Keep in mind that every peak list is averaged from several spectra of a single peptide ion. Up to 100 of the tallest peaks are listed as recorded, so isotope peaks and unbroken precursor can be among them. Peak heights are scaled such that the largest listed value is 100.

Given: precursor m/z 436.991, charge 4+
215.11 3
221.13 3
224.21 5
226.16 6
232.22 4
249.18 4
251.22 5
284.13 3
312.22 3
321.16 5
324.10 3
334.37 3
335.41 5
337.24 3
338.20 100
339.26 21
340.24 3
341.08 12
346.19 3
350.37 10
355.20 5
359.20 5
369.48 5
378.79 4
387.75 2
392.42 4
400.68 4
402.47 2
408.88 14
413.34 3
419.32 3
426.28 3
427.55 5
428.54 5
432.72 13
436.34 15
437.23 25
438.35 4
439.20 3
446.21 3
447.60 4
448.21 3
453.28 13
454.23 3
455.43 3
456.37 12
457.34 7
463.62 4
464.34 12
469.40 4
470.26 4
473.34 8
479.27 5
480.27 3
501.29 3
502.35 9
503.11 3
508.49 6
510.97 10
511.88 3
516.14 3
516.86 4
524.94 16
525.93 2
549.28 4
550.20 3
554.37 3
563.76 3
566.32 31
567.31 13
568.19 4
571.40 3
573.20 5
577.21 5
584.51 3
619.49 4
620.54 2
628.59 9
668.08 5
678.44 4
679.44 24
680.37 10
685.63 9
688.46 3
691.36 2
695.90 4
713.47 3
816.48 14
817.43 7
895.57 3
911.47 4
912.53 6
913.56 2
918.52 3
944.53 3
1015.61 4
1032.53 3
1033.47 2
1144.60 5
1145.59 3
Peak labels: y2 338.20 | y6++ 408.88 | prec-H2O++++ 432.72 | y3 453.28 | y3 13C 454.23 | b4-NH3 or b8-H2O++ 456.37 | b4 473.34 | b9-H2O++ 524.94 | y4 566.32 | y4 13C 567.31 | y5 679.44 | y5 13C 680.37 | y11++ 685.63 | b6-NH3 713.47 | y6 816.48 | y6 13C 817.43 | y7 944.53 | y8 1015.61 | y9 1144.60 | y9 13C 1145.59
Top hit: QL[+6.0201]KPQEAQHLLDYR 99%
Chemical formula: C71[13C]6H123N23O23; Explained intensity: 44%; Cleavages seen: 10 of 13; Protein's organism: Escherichia coli; Order not shown by the fragments: Q1-K3, Y13-R14

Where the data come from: Sampled organism(s): Escherichia coli. How were the ions fragmented? By HCD. Fragments were measured at unit resolution, so match them within 0.5 m/z.